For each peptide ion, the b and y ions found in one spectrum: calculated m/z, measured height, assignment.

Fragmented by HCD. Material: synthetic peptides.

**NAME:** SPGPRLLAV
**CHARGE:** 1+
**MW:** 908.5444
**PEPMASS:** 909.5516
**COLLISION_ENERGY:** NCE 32
peak      Mass      I         ion
---------------------------------------
1         495.27    999       b5
2         725.47    758       y7
3         792.47    686       b8
4         668.45    404       y6
5         608.35    345       b6
6         721.44    323       b7

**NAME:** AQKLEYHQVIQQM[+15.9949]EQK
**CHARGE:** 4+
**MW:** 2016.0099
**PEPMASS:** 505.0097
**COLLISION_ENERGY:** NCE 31
peak      Mass      I         ion
---------------------------------------
1         549.29    999       b9^2
2         499.76    809       b8^2
3         147.11    579       y1
4         605.83    379       b10^2
5         551.25    313       y4
6         669.86    245       b11^2
7         200.10    232       b2
8         679.31    141       y5
9         435.73    134       b7^2
10        570.32    98        b5
11        275.17    94        y2
12        404.21    91        y3
13        404.22    91        b10^3
14        870.45    85        b7
15        333.51    79        b8^3
16        807.37    69        y6
17        110.07    48        imm H

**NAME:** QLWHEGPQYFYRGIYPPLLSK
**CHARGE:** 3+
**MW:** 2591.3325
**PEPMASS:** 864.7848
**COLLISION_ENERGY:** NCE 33
peak      Mass      I         ion
---------------------------------------
1         234.14    999       y2
2         654.42    503       y6
3         147.11    452       y1
4         347.23    378       y3
5         242.15    298       b2
6         428.23    191       b3
7         969.97    160       b15^2
8         950.01    117       y16^2
9         694.33    95        b5
10        1014.53   94        y17^2
11        557.37    86        y5
12        888.44    73        b14^2
13        565.29    59        b4
14        817.48    53        y7

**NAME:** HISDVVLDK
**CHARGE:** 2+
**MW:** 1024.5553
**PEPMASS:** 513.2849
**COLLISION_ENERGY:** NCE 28
peak      Mass      I         ion
---------------------------------------
1         775.42    999       y7
2         251.15    636       b2
3         651.35    395       b6
4         262.14    359       y2
5         888.50    358       y8
6         375.22    250       y3
7         552.28    247       b5
8         147.11    240       y1
9         879.46    156       b8
10        764.43    129       b7
11        573.36    117       y5
12        453.21    104       b4
13        474.29    76        y4
14        688.39    37        y6
15        338.18    25        b3
16        326.18    19        b6^2
17        382.72    11        b7^2
18        276.64    5         b5^2